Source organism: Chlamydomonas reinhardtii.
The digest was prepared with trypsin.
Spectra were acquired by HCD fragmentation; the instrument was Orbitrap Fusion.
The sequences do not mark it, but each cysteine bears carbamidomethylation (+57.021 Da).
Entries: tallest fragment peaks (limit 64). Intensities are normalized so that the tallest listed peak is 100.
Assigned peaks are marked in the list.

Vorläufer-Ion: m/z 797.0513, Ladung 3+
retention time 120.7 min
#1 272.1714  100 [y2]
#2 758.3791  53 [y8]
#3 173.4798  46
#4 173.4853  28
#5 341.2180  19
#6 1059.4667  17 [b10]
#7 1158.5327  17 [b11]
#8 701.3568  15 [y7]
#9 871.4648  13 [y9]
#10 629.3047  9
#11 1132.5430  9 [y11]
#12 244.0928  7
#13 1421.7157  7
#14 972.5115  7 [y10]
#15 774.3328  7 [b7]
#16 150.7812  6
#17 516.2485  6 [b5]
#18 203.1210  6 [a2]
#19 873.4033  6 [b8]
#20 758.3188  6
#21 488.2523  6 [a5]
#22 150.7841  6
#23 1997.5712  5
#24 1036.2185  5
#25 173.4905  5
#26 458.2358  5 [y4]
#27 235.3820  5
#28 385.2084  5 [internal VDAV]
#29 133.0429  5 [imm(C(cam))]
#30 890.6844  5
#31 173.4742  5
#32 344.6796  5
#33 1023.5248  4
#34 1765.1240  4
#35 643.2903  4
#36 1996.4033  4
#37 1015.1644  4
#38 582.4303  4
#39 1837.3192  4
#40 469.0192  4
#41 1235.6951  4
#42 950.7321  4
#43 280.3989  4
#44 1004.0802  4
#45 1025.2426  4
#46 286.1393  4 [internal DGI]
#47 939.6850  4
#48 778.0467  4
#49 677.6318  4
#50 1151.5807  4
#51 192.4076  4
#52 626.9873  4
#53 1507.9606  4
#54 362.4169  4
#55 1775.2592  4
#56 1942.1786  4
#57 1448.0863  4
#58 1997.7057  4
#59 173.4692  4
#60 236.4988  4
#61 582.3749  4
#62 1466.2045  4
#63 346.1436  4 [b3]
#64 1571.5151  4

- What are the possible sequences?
  VMDGIEEVDAVVCTLGGSVADPR, probability 0.99

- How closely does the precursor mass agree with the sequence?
  By calculation the m/z is 797.0506, which means an error of +0.8 ppm.

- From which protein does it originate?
  NAD(P)-binding domain-containing protein (CHLRE_06g300700v5, A0A2K3DR14), residues 109 to 131.